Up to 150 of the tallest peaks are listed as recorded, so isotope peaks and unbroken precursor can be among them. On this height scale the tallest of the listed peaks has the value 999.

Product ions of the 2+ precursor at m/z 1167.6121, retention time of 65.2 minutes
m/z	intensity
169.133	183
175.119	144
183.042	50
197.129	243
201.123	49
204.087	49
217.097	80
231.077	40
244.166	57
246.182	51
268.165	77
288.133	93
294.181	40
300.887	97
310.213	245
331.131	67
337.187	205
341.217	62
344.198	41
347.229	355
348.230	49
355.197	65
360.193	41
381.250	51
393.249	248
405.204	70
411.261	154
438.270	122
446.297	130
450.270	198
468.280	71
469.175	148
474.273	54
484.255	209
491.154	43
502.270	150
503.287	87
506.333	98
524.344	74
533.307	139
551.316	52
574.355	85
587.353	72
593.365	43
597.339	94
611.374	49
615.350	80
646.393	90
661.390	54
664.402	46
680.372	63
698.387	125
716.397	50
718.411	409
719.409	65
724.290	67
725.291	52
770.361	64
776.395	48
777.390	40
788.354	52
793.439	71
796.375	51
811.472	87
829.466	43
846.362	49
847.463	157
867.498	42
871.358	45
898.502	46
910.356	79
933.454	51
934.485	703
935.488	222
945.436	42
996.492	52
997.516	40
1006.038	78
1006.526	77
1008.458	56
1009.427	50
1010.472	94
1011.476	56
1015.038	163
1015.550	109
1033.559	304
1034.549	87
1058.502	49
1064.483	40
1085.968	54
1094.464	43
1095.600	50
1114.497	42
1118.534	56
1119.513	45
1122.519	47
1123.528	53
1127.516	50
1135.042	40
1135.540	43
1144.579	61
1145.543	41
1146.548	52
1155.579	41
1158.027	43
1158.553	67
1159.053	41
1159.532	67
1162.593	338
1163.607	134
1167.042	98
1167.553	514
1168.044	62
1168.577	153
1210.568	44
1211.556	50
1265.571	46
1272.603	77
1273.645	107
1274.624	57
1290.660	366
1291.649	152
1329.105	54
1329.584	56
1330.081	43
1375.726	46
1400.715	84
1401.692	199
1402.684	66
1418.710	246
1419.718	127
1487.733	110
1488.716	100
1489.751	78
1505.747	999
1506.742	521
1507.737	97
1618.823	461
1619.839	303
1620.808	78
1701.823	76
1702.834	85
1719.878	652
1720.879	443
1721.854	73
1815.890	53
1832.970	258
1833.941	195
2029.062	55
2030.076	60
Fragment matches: 246.182 y2 +VK, 347.229 y3 +T, 446.297 y4 +V, 574.355 y5 +Q, 661.390 y6 +S, 718.411 y7 +G, 847.463 y8 +E, 934.485 y9 +S, 1033.559 y10 +V, 1162.593 y11 +E, 1290.660 y12 +Q, 1418.710 y13 +Q, 1505.747 y14 +S, 1618.823 y15 +L, 1719.878 y16 +T, 1832.970 y17 +L, 2029.062 y19 +PV, 1015.038 y19(2+), 502.270 b5, 615.350 b6 +L, 716.397 b7 +T, 1144.579 y11-H2O, 1401.692 y13-NH3, 1487.733 y14-H2O, 1488.716 y14-NH3, 1006.038 y19-H2O(2+), 1006.526 y19-NH3(2+), 217.097 b2-H2O, 288.133 b3-H2O, 484.255 b5-H2O, 597.339 b6-H2O, 698.387 b7-H2O, 811.472 b8-H2O, 898.502 b9-H2O, 474.273 a5, 587.353 a6, 169.133 int PV-CO, 197.129 int PV, 201.123 int LS, 268.165 int APV, 310.213 int PVL, 355.197 int SAPV, 381.250 int APVL, 411.261 int PVLT, 524.344 int PVLTL, 611.374 int PVLTLS, 348.230 y3+i, 719.409 y7+i, 935.488 y9+i, 1163.607 y11+i, 1402.684 y13-NH3+i, 1419.718 y13+i, 1506.742 y14+i, 1507.737 y14+2i, 1619.839 y15+i, 1720.879 y16+i, 2030.076 y19+i
Best candidate: FSAPVLTLSQQEVSEGSQVTVK
How sure: very high
Modifications: none; Error: -0.8 ppm; Backbone bonds with an ion: 17 of 21; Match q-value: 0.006; Precursor neutral mass: 2333.210 Da; Termini: one end was not made by the enzyme

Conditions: Sample: Cricetulus griseus. Sample details: strain: CHO cells; material: cells; extract: cell surface capture N-glycopeptides (biotin hydrazide, streptavidin, PNGaseF release). Peptides were produced with trypsin as the protease. Acquisition was done on Q Exactive HF-X.